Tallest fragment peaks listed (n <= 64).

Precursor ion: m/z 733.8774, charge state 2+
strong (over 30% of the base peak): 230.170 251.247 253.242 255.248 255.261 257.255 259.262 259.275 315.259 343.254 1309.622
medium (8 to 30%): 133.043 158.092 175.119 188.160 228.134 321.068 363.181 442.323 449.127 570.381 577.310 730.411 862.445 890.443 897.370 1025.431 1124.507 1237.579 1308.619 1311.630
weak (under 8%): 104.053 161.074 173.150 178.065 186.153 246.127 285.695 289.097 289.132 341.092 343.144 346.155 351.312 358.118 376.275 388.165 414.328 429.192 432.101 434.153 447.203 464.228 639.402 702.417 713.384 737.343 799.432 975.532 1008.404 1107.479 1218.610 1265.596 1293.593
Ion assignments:
* 104.053 = imm M
* 133.043 = imm C(cam)
* 158.092 = y1-NH3+
* 175.119 = y1+
* 230.170 = whole tag
* 289.132 = y2-NH3+
* 315.259 = a1+
* 343.254 = b1+
* 346.155 = y3-NH3+
* 363.181 = y3+
* 388.165 = internal-VQC(+57.02)
* 414.328 = a2+
* 434.153 = internal-C(+57.02)C(+57.02)L
* 442.323 = b2+
* 447.203 = y4-NH3+
* 449.127 = internal-QC(+57.02)C(+57.02)
* 464.228 = y4+
* 570.381 = b3+
* 577.310 = y5+
* 702.417 = a4+
* 713.384 = b4-NH3+
* 730.411 = b4+
* 737.343 = y6+
* 862.445 = a5+
* 890.443 = b5+
* 897.370 = y7+
* 1008.404 = y8-NH3+
* 1025.431 = y8+
* 1107.479 = y9-NH3+
* 1124.507 = y9+
Top hit: (+229.16)-LVQC(+57.02)C(+57.02)LTGMR [99%]
Mods: a TMT 6/10/11-plex tag on the N-terminus, carbamidomethylation on C4 and carbamidomethylation on C5; Calculated mass: 1465.7407 Da; Mass error: -0.3 ppm; Share of listed intensity explained: 40%; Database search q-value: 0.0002; Species: Mytilus galloprovincialis; Order not shown by the fragments: G8-M9

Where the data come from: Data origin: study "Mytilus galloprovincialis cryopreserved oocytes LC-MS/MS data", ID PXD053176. The specimen is from Mytilus galloprovincialis. The protease used was trypsin. The instrument was LTQ Orbitrap Elite.